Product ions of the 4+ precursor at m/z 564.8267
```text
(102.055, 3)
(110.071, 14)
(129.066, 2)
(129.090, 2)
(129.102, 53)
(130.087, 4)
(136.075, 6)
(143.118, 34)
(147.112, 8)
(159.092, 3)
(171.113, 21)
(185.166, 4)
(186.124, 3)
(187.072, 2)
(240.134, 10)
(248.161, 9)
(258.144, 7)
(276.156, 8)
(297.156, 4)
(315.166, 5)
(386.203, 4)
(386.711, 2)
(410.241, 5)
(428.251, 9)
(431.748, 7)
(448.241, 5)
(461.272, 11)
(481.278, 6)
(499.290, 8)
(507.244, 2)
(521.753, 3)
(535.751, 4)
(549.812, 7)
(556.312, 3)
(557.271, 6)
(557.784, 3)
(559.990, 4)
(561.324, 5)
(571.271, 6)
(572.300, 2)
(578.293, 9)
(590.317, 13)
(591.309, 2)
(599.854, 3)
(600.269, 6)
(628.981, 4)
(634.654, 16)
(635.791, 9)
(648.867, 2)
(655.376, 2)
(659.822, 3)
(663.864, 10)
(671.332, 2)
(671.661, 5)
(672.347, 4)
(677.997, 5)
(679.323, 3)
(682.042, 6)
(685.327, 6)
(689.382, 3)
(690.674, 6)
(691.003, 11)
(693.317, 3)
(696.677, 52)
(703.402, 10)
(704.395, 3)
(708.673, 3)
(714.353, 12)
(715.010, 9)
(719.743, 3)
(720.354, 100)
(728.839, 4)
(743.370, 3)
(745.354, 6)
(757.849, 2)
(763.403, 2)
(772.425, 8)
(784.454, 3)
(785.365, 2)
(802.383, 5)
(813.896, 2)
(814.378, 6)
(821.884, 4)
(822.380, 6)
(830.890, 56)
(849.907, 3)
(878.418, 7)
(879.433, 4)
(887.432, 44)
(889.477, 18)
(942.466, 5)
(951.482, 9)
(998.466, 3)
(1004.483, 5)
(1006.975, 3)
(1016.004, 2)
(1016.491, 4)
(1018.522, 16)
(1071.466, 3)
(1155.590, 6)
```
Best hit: VILREHNVHVELKQIAETK (prob. 90%)
Modifications: none | Molecular formula: C100H170N30O29 | Error: +1.2 ppm | Backbone bonds with an ion: 11 of 18 | Source protein: Vitamin B12-dependent ribonucleotide reductase (Amuc_1970, B2UNR7) | Protein positions: 312-330 | Protein's organism: Akkermansia muciniphila | Residues the ladder does not order: L3-N7, V10-E11, L12-K13, A16-E17
Peak labels:
ion	m/z
imm(E)	102.055
imm(H)	110.071
y1-H2O	129.102
y1-NH3	130.087
y1	147.112
a2	185.166
y2	248.161
b7^2	431.748
y4	448.241
b8^2	481.278
b9^2	549.812
y5	561.324
b11^2	663.864
y6-NH3	672.347
y17^3	682.042
y6	689.382
y18^3	719.743
b13^2	784.454
Looks chimeric with: VAGEKLGNGNYHEWIEGKEK (4+, m/z 565.29): b2 171.113, y2 276.156, y4 461.272, y5 590.317, b7 655.376, y6 703.402, y7 889.477, y8 1018.522

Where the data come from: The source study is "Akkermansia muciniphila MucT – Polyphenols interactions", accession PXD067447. The sample is from Akkermansia muciniphila ATCC BAA-835. Experimental condition: strain: MucT (ATCC BAA-835); material: cells; medium: basal medium; treatment: vehicle control; time: 21 h. Proteolysis was carried out with trypsin. Which instrument and fragmentation? Orbitrap Exploris 480 and HCD.